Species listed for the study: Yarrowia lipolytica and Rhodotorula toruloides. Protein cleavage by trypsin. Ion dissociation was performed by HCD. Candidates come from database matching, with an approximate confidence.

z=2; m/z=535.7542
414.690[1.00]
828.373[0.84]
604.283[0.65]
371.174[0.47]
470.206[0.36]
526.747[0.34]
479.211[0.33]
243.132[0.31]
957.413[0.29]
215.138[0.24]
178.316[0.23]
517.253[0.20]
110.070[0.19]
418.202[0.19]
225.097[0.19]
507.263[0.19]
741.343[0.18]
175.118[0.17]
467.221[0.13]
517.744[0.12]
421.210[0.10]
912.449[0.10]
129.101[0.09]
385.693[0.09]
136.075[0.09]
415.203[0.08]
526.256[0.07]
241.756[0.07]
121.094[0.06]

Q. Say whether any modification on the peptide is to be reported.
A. Modifications to report: none.

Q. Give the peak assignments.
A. y1 175.118, y3 418.202, y4 604.283, y5 741.343, y5++ 371.174, y6 828.373, y6++ 414.690, y7 957.413, y7++ 479.211, b2 243.132, b4 467.221, y7-H2O++ 470.206, a2 215.138, parent-H2O++ 526.747, int. SH 225.097, H immonium 110.070

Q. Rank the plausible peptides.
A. IESHWNER
ID confidence: almost certain, 99%
Other contenders: none close

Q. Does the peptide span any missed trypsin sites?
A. Zero missed sites.

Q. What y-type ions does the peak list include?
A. y1, y3, y4, y5, y6 and y7.

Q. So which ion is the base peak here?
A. That's y6++ at m/z 414.690, in other words the last 6 residues (SHWNER), charge 2+.

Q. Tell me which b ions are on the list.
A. b2 and b4.